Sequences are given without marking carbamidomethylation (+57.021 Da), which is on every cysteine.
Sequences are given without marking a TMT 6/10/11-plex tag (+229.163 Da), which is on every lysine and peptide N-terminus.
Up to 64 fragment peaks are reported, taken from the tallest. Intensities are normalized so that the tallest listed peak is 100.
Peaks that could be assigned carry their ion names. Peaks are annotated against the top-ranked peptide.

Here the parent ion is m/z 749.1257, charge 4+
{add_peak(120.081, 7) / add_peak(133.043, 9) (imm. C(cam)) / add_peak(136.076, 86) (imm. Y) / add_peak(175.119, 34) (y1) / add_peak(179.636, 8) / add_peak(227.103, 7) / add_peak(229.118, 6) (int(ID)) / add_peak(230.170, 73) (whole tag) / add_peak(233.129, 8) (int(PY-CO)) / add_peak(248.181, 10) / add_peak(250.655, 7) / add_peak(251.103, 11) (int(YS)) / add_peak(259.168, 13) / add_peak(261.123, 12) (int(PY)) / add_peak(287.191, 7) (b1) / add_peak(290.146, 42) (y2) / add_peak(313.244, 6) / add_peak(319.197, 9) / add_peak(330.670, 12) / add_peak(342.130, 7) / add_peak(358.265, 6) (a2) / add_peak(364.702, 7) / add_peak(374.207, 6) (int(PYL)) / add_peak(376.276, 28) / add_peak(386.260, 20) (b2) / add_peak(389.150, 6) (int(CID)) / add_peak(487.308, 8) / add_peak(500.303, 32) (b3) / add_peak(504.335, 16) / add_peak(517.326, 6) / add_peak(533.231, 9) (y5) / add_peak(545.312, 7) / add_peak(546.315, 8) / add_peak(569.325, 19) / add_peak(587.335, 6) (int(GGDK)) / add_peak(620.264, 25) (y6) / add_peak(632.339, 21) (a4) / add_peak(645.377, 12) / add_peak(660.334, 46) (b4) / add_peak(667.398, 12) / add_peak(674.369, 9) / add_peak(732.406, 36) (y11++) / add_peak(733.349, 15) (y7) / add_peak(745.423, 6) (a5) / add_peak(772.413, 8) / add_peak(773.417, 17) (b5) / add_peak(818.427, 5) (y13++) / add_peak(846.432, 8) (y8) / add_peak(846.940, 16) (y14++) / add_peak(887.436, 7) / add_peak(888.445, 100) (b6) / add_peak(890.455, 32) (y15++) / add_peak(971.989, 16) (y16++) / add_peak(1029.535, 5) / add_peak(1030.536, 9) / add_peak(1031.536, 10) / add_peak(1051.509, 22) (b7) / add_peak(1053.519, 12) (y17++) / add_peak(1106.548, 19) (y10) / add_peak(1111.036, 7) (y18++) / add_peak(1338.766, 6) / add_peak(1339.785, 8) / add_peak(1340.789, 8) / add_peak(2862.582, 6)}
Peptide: GVNCIDYYSGGDKPYLISGADDR, probability 0.99
PTMs: only the fixed ones | Formula: C125[13C]8H203N31[15N]2O43S | Theoretical neutral mass: 2992.4642 Da | Error: +3.2 ppm | Explained intensity: 73% | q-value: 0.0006 | Measured neutral mass: 2992.474 Da | Residues the ladder does not order: G11-D12, P14-Y15, G19-D21

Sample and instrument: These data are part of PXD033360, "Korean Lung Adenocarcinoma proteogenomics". Source species: Homo sapiens. The peptides come from proteins digested with trypsin. Tandem mass spectra were obtained on Q Exactive by means of HCD fragmentation.